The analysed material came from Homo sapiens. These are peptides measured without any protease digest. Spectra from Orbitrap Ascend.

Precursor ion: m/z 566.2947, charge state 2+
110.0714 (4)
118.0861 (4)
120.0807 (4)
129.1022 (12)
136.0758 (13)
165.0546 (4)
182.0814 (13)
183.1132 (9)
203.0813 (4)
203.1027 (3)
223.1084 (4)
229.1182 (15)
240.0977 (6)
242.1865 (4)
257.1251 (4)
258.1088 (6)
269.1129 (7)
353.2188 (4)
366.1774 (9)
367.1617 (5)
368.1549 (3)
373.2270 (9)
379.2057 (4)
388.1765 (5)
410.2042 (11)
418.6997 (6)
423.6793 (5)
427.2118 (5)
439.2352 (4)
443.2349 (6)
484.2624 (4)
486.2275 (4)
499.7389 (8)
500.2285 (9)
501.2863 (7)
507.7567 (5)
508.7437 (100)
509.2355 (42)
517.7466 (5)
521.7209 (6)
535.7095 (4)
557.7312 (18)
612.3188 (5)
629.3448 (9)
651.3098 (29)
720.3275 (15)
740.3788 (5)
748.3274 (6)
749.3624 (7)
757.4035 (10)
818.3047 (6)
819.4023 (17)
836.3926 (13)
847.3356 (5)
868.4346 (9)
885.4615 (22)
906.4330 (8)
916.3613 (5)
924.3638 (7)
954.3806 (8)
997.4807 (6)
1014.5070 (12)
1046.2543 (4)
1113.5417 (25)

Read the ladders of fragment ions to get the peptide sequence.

The precursor ion (m/z 566.2947, charge 2+) has a neutral mass of 1130.575 Da.

b series, N-terminal residue first, counted from a proton (1.007):
b2 242.1865: +241.1792 = maybe K + L/I; order not shown
b3 373.2270: +131.0405 = M
b4 501.2863: +128.0593 = Q
b5 629.3448: +128.0585 = Q
b6 757.4035: +128.0587 = Q
b7 885.4615: +128.0580 = Q
b8 1014.5070: +129.0455 = E
Subtracting water and the last b ion from MH+: 99.06 = V

Combined: [gap 241.1792]MQQQQEV. These steps give only the mass of each gap.

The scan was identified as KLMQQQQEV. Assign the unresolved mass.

- KL: calculated 241.179, observed 241.1792
The peptide's calculated mass is 1130.575 Da.

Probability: 0.99
Ion assignments:
y1	118.0861
b2	242.1865
b3	373.2270
b4	501.2863
b5	629.3448
b6	757.4035
b6^2+	379.2057
b7	885.4615
b7^2+	443.2349
b8	1014.5070
b8^2+	507.7567
y2-H2O	229.1182
b4-NH3	484.2624
b5-NH3	612.3188
b6-NH3	740.3788
b7-NH3	868.4346
b8-NH3	997.4807